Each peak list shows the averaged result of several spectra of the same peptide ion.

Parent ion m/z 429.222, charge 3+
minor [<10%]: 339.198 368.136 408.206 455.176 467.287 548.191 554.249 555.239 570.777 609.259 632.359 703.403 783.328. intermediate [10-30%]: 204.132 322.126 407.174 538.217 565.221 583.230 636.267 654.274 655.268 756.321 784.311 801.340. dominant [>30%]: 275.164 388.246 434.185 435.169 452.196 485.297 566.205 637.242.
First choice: QWHMAFPLAGK, probability 99%
Residues whose order the peaks leave open: Q1-H3, G10-K11
Marked peaks: 435.169 [b3-17] | 637.242 [b5-17] | 485.297 [y5] | 275.164 [y3] | 452.196 [b3] | 566.205 [b4-17] | 388.246 [y4] | 434.185 [b3-18] | 654.274 [b5] | 565.221 [b4-18] | 784.311 [b6-17] | 583.230 [b4] | 655.268 [b5 13C] | 204.132 [y2] | 801.340 [b6] | 636.267 [b5-18] | 632.359 [y6] | 555.239 [a4] | 783.328 [b6-18] | 339.198 [int PLAG] | 703.403 [y7] | 455.176 [int WHM] | 570.777 [y10-17^2]

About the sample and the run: The sample was sourced from Zea mays. Fragmentation was carried out by CID.